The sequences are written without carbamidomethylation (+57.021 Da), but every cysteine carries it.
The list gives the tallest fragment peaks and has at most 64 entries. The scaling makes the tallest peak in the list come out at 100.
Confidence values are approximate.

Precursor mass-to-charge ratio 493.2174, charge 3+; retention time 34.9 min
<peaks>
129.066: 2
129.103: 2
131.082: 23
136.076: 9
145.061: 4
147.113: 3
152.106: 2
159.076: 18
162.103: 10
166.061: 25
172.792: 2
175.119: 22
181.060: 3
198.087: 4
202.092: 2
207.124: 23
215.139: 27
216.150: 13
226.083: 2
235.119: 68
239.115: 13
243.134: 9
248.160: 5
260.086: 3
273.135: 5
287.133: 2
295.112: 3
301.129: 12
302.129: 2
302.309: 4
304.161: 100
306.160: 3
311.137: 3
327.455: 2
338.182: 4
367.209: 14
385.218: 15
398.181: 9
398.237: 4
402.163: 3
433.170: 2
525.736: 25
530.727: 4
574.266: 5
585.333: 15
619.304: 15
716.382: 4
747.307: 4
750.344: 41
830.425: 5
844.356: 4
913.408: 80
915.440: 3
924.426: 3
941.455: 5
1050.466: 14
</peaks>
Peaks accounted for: 175.119 y1 +R; 304.161 y2 +E; 619.304 y5 +SLD; 750.344 y6 +M; 913.408 y7 +Y; 1050.466 y8 +H; 525.736 y8^2; 574.266 y9^2 +P; 159.076 b2 +AS; 287.133 y2-17; 402.163 y3-17; 198.087 b3-18; 131.082 a2; 145.061 int(SG); 207.124 int(PH-28); 235.119 int(PH); 260.086 int(SGD); 273.135 int(HY-28); 295.112 int(YM); 301.129 int(HY); 398.181 int(PHY); 136.076 imm. Y
Candidate: ASGDPHYMSLDER, 99%
Precursor mass error: +0.0 ppm | Explained intensity: 69% | Bond coverage: 8 of 12 | Source protein: Mucin-2 (Fcgbpl1, E9PVG8) | Residues: 450-462 | Species: Mus musculus | Residues the ladder does not order: A1-S2, G3-D4, S9-D11

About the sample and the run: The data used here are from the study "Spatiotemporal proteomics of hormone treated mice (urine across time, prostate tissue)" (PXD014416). The sample comes from Mus musculus. The sample: material: prostate; treatment: untreated; time: 8 weeks. Digestion: trypsin. Fragmentation was carried out by HCD, with Q Exactive as the instrument.